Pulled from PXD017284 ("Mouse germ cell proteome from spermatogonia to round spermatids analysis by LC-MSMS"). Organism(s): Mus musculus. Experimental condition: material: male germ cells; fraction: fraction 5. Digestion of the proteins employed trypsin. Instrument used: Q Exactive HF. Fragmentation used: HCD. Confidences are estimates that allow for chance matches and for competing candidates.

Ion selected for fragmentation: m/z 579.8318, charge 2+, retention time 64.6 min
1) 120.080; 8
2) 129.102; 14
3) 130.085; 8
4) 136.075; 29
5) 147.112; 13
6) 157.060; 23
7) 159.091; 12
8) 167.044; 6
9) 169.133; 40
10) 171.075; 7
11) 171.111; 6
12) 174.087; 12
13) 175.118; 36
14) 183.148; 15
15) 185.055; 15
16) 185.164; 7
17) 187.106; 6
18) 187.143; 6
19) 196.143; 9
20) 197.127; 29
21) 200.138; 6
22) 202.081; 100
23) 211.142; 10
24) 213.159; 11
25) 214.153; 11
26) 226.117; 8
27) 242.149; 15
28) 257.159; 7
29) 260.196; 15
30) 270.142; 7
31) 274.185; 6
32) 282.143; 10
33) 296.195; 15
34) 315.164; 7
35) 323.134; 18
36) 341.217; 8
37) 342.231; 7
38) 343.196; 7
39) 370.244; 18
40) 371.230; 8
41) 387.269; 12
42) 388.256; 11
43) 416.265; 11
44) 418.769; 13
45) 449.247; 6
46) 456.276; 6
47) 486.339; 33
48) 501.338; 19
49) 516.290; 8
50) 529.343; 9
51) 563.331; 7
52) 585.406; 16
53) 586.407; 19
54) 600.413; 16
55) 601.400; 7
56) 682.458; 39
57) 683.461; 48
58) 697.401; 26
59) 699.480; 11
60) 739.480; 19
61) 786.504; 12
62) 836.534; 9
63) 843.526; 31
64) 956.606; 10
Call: [Gln->pyro-Glu]-QPNPPLILQR (0.90)
Share of listed intensity explained: 13%
Bond coverage: 5 of 9
Organism: Mus musculus
Observed mass: 1157.649 Da
Order not fixed by the main ion series: Q1-N3, P5-L6, L8-Q9
Peaks accounted for:
175.12,y1
323.13,b3
370.24,y6^2+
416.27,y3
418.77,y7^2+
529.34,y4
739.48,y6
836.53,y7
Likely co-fragmented peptide: LPLHTLTSSTPVVLVR, charge 3, m/z 578.35; its peaks: b2 211.14, y2 274.19, y3 387.27, y4 486.34, y5 585.41, y6 682.46